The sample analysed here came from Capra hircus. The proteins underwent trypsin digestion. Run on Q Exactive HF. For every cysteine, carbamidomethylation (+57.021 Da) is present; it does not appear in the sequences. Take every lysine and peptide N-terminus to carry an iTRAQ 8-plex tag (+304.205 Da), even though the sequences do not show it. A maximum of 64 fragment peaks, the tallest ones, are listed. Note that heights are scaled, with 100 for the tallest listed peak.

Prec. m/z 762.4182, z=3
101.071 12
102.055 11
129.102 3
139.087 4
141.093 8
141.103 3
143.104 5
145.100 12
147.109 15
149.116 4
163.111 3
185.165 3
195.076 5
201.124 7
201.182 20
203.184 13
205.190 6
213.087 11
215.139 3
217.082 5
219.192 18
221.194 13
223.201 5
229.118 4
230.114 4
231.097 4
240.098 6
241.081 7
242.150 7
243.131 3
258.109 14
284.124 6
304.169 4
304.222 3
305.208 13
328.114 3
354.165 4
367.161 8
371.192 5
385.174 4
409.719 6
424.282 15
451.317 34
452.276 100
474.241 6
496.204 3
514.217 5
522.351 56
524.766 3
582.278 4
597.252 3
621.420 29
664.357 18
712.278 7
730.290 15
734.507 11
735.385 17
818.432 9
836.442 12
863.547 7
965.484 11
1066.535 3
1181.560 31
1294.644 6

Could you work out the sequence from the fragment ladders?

Given a precursor m/z of 762.4182 and a charge of 3+, the neutral mass equals 2284.233 Da.

From the C-terminus, the y series, with water plus one proton (19.018) as its origin:
y1 451.317: +432.299 = K(+304.21)
y2 522.351: +71.034 = A
y3 621.420: +99.069 = V
y4 734.507: +113.087 = L/I
y5 863.547: +129.040 = E
Gap between the last y ion and the whole peptide (MH+): 1421.69 = residues not identified by this step

b ladder as read from the N-terminus, with a proton (1.007) as the base:
b1 452.276: +451.269 = F with the terminal +304.21
b3 664.357: +212.081 = a gap, perhaps D + P
b5 836.442: +172.085 = a gap, perhaps A + T
b6 965.484: +129.042 = E
b7 1066.535: +101.051 = T
b8 1181.560: +115.025 = D
b9 1294.644: +113.084 = L/I

b 1294.644 plus y 863.547 differs from the neutral mass plus two protons by 128.06 = Q

Combined: F{212.081}{172.085}ETDLQELVAK. These steps give only the mass of each gap. L = Leu or Ile.

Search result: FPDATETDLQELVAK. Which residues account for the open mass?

212.081 = PD (calculated 212.080)
172.085 = AT (calculated 172.085)
Peptide mass: 2284.241 Da (calculated).

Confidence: 0.99
Fragment matches: b(1)+ (452.276), y(2)+ (522.351), y(1)+ (451.317), b(8)+ (1181.560), y(3)+ (621.420), b(3)+ (664.357), a(1)+ (424.282), internal QE (258.109), Imm-Q (101.071), b(5)+ (836.442), Imm-E (102.055), y(4)+ (734.507), b(6)+ (965.484), internal PD (213.087), b(5)-H2O+ (818.432), internal LQ (242.150), internal DL-CO (201.124), y(5)+ (863.547), internal PDA (284.124), b(9)+ (1294.644), internal QE-H2O (240.098), internal LQE (371.192), internal TD (217.082), internal QE-CO (230.114), internal TE (231.097), internal DL (229.118), b(7)+ (1066.535), internal EL-CO (215.139), internal EL (243.131)